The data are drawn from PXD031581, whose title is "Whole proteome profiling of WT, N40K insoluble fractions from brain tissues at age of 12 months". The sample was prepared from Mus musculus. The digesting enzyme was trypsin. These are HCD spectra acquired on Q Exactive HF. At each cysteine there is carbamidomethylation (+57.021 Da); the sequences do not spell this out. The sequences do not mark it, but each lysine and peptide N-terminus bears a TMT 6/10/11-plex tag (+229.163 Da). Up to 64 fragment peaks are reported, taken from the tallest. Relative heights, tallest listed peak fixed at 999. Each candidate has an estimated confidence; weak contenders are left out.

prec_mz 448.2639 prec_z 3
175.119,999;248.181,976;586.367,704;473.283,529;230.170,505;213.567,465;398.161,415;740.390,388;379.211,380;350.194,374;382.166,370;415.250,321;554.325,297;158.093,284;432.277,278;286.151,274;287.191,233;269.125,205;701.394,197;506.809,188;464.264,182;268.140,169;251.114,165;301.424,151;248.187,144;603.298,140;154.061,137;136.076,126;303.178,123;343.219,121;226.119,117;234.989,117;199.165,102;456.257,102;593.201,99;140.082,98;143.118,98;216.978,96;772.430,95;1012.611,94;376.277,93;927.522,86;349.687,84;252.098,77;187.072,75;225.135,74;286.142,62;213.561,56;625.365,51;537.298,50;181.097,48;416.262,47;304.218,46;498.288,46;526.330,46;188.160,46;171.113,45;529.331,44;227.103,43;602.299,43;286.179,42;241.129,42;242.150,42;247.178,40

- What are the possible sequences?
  {"GQRADLGLQR": "firm, 99%"}

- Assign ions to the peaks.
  [(143.118, "internal LG-CO"), (158.093, "y1-NH3"), (171.113, "internal LG"), (175.119, "y1"), (187.072, "internal AD"), (230.170, "whole tag"), (242.150, "internal LQ"), (286.142, "internal DLG"), (286.151, "y2-NH3"), (286.179, "b3++"), (287.191, "b1"), (303.178, "y2"), (379.211, "b5++"), (415.250, "b2"), (416.262, "y3"), (456.257, "y4-NH3"), (464.264, "b7++"), (473.283, "y4"), (554.325, "b3-NH3"), (586.367, "y5"), (625.365, "b4-NH3"), (701.394, "y6"), (740.390, "b5-NH3"), (772.430, "y7"), (927.522, "b7")]

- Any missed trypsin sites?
  The chain stayed uncut after R3, which makes 1.

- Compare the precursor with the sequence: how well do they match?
  By calculation the m/z is 448.2633, which means an error of +1.4 ppm.